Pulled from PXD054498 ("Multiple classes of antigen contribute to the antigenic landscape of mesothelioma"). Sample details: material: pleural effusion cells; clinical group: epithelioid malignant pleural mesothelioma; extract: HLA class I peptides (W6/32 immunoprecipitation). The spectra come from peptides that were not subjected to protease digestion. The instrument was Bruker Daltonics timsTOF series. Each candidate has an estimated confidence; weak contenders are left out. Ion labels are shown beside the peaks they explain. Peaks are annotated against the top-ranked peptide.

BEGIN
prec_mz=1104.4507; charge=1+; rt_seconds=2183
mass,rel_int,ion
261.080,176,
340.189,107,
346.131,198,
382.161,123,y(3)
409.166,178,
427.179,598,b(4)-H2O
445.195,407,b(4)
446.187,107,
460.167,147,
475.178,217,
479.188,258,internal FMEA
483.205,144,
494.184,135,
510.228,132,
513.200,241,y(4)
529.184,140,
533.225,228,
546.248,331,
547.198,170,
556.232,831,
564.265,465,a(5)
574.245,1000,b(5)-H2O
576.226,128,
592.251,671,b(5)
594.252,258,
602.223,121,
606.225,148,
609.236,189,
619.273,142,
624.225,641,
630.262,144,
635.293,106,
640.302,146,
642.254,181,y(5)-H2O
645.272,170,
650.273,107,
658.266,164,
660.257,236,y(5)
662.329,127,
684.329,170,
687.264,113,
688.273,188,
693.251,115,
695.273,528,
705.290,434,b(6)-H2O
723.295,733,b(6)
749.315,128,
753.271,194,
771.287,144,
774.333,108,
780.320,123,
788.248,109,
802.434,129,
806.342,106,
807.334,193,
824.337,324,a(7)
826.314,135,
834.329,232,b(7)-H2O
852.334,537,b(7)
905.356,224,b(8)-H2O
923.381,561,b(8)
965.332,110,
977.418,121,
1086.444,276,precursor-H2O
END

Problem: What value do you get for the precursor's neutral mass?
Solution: 1103.443 Da, from (m/z − 1.00728) × 1.

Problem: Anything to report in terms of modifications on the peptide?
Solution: No modification to report.

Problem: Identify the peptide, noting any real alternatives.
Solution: EVDTFMEAY
Confidence: 99%
Next best: n/a

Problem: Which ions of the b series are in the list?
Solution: b4, b5, b6, b7 and b8.

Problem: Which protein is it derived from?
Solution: Ribosomal RNA-processing protein 7 homolog A (RRP7A, Q9Y3A4), residues 172 to 180.